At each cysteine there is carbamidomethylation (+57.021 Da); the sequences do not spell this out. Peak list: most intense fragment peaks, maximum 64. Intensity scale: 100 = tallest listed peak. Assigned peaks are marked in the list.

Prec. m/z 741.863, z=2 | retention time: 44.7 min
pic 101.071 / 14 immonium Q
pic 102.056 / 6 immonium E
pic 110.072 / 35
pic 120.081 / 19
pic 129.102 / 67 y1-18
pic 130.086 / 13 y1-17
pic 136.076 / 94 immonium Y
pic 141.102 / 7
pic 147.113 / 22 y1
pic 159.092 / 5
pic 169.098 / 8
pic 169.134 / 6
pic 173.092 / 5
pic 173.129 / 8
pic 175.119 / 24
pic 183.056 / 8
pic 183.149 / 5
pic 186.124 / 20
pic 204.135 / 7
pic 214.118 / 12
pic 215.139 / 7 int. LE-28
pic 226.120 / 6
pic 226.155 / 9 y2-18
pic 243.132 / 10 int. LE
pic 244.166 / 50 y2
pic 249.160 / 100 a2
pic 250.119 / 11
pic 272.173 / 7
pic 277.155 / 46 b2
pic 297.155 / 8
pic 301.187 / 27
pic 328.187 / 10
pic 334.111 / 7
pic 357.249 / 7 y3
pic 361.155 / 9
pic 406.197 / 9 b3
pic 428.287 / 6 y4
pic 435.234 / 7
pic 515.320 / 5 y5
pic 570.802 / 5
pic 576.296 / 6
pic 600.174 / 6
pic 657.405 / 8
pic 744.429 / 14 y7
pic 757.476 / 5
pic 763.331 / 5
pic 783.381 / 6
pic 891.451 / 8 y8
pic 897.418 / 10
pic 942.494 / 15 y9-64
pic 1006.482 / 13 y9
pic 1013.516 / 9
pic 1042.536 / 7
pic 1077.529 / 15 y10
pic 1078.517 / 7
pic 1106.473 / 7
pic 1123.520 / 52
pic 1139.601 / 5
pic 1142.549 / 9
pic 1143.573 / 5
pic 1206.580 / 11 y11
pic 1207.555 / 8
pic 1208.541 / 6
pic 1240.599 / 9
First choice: YLEAN[+0.9840]M[+15.9949]TQSALPK 99%
Modifications: deamidation on N5 and oxidation on M6
Molecular formula: C64H103N15O23S
Theoretical neutral mass: 1481.7072 Da
Protein: Obg-like ATPase 1 (OLA1, Q9NTK5)
Protein positions: 282-294
Measured neutral mass: 1481.711 Da
Order not fixed by the main ion series: Y1-L2, T7-Q8

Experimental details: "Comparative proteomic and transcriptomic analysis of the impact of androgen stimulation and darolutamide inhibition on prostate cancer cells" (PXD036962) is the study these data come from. Sample: Homo sapiens. Sample conditions: strain: VCaP; material: prostate cancer cell line. Proteolysis: trypsin. Instrument = Q Exactive Plus; fragmentation = HCD.